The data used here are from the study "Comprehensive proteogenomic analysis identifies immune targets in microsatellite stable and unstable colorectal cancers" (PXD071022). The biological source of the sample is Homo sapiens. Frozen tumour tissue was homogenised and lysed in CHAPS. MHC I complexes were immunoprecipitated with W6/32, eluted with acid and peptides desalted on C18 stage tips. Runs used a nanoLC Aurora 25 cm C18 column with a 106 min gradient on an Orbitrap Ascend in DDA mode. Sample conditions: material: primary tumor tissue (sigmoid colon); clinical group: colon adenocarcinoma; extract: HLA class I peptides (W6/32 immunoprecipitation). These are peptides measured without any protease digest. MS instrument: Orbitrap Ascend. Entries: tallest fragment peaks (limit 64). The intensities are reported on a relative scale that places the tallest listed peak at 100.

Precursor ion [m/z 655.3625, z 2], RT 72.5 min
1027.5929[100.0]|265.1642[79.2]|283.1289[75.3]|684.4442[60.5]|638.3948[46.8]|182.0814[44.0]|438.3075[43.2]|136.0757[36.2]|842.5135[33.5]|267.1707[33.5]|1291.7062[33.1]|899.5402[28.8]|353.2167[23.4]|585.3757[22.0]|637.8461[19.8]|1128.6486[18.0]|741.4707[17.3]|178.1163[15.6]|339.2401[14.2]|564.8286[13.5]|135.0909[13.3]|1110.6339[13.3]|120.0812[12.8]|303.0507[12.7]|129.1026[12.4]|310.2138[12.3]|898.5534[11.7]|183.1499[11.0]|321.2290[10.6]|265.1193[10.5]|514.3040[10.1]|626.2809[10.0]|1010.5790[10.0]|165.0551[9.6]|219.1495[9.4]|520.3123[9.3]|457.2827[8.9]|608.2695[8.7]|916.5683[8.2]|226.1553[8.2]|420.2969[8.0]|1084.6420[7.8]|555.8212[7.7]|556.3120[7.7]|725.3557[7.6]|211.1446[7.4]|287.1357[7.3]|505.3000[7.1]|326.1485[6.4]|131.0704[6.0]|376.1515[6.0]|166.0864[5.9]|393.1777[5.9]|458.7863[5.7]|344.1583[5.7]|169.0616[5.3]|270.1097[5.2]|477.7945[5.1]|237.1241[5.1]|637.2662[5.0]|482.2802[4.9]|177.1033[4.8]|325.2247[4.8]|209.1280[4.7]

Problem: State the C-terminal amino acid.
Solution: Residue: tyrosine (Y).

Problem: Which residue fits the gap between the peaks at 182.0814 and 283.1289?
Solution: Delta = 101.0475; match: threonine (T) (residue mass 101.0477).

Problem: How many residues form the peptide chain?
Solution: Residue count: 12.

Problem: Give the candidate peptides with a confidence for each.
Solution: KPIVFVGTGQTY, confident, 99%

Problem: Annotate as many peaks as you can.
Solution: F immonium 120.08 | Y immonium 136.08 | y1 182.08 | internal PI-CO 183.15 | b2-NH3 209.13 | internal PI 211.14 | b2 226.16 | y2-H2O 265.12 | y2 283.13 | internal TGQ 287.14 | internal PIV 310.21 | b3-H2O 321.23 | b3 339.24 | internal GTGQ 344.16 | y3-H2O 393.18 | b4-H2O 420.30 | b4 438.31 | internal PIVF 457.28 | b10-H2O 2+ 505.30 | b10 2+ 514.30 | b11-H2O 2+ 555.82 | b11-NH3 2+ 556.31 | b11 2+ 564.83 | b5 585.38 | y6-H2O 608.27 | y6 626.28 | b6 684.44 | y7 725.36 | b7 741.47 | b8 842.51 | b9 899.54 | b10-NH3 1010.58 | b10 1027.59 | b11-H2O 1110.63 | b11 1128.65